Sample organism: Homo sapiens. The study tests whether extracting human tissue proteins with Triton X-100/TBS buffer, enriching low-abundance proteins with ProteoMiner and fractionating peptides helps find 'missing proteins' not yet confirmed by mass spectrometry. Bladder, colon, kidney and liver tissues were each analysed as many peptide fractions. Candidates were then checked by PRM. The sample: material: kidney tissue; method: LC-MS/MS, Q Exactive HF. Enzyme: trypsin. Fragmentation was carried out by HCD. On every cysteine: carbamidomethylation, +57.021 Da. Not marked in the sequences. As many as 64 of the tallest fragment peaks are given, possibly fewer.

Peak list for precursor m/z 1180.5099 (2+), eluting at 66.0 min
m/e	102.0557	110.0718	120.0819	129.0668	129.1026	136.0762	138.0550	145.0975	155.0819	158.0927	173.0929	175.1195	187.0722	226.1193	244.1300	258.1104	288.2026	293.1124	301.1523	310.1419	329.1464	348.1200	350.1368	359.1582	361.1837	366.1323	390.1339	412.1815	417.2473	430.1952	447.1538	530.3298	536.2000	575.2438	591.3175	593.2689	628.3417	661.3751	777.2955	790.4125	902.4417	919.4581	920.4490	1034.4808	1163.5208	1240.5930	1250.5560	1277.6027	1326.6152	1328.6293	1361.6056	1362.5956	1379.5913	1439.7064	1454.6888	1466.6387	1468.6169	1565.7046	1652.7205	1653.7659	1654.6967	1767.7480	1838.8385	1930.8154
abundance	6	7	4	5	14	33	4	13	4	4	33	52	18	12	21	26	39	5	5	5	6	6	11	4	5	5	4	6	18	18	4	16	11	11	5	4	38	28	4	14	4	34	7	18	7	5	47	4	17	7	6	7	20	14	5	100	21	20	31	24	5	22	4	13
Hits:
1) TAAGEYDSVSESEDEEMLEIR, confident
Precursor error: +1.8 ppm; Share of listed intensity explained: 77%; Cleavages seen: 19 of 20; Observed mass: 2359.005 Da; Order taken from the database: T1-A2
Matched peaks: 102.0557 imm. E | 129.0668 internal AG | 136.0762 imm. Y | 145.0975 a2 | 155.0819 b2-H2O | 158.0927 y1-NH3 | 173.0929 b2 | 175.1195 y1 | 187.0722 internal GE | 226.1193 b3-H2O | 244.1300 b3 | 258.1104 internal AGE | 288.2026 y2 | 293.1124 internal EY | 301.1523 b4 | 329.1464 internal AAGE | 348.1200 internal YDS-H2O | 350.1368 internal GEY | 366.1323 internal YDS | 390.1339 internal EEM | 412.1815 b5-H2O | 417.2473 y3 | 430.1952 b5 | 530.3298 y4 | 575.2438 b6-H2O | 661.3751 y5 | 777.2955 b8-H2O | 790.4125 y6 | 902.4417 y7-NH3 | 919.4581 y7 | 1034.4808 y8 | 1163.5208 y9 | 1250.5560 y10 | 1361.6056 y11-H2O | 1362.5956 y11-NH3 | 1379.5913 y11 | 1466.6387 y12 | 1565.7046 y13 | 1652.7205 y14 | 1767.7480 y15 | 1930.8154 y16